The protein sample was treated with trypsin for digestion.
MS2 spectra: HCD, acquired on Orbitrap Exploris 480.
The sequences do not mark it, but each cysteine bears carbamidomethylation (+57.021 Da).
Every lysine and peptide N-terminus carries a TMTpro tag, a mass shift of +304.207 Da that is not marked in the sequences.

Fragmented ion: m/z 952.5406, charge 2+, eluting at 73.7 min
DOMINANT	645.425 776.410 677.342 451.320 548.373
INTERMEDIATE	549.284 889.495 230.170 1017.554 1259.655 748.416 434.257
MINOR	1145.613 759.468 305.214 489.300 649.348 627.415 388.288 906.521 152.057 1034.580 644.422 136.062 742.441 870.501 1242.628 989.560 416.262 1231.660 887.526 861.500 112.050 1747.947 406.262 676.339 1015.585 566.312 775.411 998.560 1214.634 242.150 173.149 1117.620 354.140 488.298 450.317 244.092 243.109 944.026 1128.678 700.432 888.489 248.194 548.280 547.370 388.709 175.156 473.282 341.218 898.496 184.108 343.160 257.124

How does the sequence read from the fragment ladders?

The precursor at m/z 952.5406, charge 2+, has a neutral mass of 1903.067 Da.

y ions in order from the C-terminus, measured from water plus a proton (19.018):
y1 451.320: +432.302 = K(+304.21)
y2 548.373: +97.053 = P
y3 645.425: +97.052 = P
y4 759.468: +114.043 = N
y5 887.526: +128.058 = Q
y6 1015.585: +128.059 = Q
y7 1128.678: +113.093 = L/I
Delta mass, final y ion to intact peptide (MH+): 775.40 = a stretch that the mass alone does not identify

The b series is read from the N-terminus and starts from a proton (1.007):
b1 434.257: +433.250 = E with the terminal +304.21
b2 549.284: +115.027 = D
b3 677.342: +128.058 = Q
b4 776.410: +99.068 = V
b5 889.495: +113.085 = L/I
b6 1017.554: +128.059 = Q
b7 1145.613: +128.059 = Q
b8 1259.655: +114.042 = N
Subtract the last b ion from the whole peptide (MH+, less water): 626.41 = a stretch that the mass alone does not identify

Assigned peptide EDQVLQQNPPK, theoretical mass 1903.066 Da. Caveat: nothing in these steps tells L from I.

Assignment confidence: 0.99
Peak assignments: 645.43 -> y_3, 776.41 -> b_4, 677.34 -> b_3, 451.32 -> y_1, 548.37 -> y_2, 549.28 -> b_2, 889.50 -> b_5, 1017.55 -> b_6, 1259.66 -> b_8, 748.42 -> a_4, 434.26 -> b_1, 1145.61 -> b_7, 759.47 -> y_4, 305.21 -> whole tag, 649.35 -> a_3, 627.42 -> y_3-H2O, 742.44 -> y_4-NH3, 870.50 -> y_5-NH3, 1242.63 -> b_8-NH3, 989.56 -> a_6, 1231.66 -> a_8, 887.53 -> y_5, 861.50 -> a_5, 406.26 -> a_1, 1015.59 -> y_6, 998.56 -> y_6-NH3, 242.15 -> int(LQ), 1117.62 -> a_7, 244.09 -> int(DQ), 243.11 -> int(QN), 944.03 -> parent-NH3++, 1128.68 -> y_7, 341.22 -> int(QVL), 343.16 -> int(DQV), 257.12 -> int(QQ)